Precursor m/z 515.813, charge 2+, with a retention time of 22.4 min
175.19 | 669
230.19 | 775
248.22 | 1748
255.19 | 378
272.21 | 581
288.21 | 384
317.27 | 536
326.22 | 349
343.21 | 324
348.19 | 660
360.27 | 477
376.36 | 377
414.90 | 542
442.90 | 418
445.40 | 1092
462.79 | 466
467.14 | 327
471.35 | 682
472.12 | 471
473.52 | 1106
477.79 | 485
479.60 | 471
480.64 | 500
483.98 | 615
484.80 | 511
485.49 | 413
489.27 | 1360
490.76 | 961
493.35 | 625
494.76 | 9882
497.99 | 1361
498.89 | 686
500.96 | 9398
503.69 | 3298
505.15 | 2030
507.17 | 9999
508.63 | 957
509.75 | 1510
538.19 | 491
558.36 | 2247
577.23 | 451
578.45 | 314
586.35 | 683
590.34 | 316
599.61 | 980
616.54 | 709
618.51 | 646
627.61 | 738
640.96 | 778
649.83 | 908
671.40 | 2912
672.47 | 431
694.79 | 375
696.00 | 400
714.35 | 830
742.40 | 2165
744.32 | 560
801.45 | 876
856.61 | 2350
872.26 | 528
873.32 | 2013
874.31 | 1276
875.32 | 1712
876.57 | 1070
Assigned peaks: 507.17: precursor-H2O 2+; 671.40: b_4; 856.61: b_6; 558.36: b_3; 742.40: b_5; 473.52: y_4; 445.40: b_2; 714.35: y_6; 586.35: y_5; 175.19: y_1; 272.21: y_2-NH3; 317.27: b_1; 360.27: y_3; 672.47: b_4 13C; 343.21: y_3-NH3
Match: (tmt)-SQLLANR (0.99)
Modified residues: a TMT 6/10/11-plex tag on the N-terminus; Chemical formula: C41[13C]4H80N13[15N]O13; Theoretical neutral mass: 1029.6134 Da; Matched intensity: 31%; Source protein: Proprotein convertase subtilisin/kexin type 5 (PCSK5, Q92824); Location: 534-540; Taxon: Homo sapiens

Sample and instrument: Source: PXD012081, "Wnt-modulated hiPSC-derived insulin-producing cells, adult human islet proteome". Taxon: Homo sapiens. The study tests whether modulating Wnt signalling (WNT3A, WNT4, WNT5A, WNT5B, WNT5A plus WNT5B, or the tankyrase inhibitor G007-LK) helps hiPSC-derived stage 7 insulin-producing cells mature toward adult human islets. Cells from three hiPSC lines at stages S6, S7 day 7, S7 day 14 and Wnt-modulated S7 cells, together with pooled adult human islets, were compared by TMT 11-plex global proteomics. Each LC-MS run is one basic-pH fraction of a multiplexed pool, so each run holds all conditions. Sample conditions: run type: fraction series; material: hiPSC-derived pancreatic endocrine cells and adult pancreatic islets (mixed in TMT pool); extract: basic pH reversed-phase peptide fraction. Proteins were subjected to digestion with trypsin. Acquisition details: instrument Orbitrap Fusion, fragmentation CID. The fragment scans are low resolution (about ±0.5 m/z).